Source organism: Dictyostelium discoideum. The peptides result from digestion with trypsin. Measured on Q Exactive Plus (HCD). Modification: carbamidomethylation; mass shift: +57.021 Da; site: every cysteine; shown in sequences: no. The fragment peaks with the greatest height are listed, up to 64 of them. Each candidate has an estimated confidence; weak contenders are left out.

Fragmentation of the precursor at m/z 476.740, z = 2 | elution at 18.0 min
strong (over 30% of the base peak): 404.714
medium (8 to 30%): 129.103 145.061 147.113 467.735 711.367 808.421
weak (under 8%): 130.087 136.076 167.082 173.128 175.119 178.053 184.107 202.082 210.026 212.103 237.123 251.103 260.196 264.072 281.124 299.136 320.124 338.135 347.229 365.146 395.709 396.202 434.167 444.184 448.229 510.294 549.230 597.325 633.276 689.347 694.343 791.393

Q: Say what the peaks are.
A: y7 2+ 404.714, y7 808.421, parent-H2O 2+ 467.735, y6 711.367, y1 147.113, y1-H2O 129.103, b2 145.061, internal PN 212.103, y5 597.325, Y immonium 136.076, y1-NH3 130.087, y7-NH3 2+ 396.202, y3 347.229, internal SPN 299.136, internal SYS-H2O 320.124, y4 510.294, y6-NH3 694.343, y7-H2O 2+ 395.709, y2 260.196, internal PN-CO 184.107, internal NSY 365.146, internal SPN-H2O 281.124, y8 2+ 448.229, internal SYS 338.135, internal PNSYS 549.230, internal NS 202.082, internal SY 251.103, y7-NH3 791.393

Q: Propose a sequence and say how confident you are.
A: {"GSPNSYSIK": "confident, 99%"}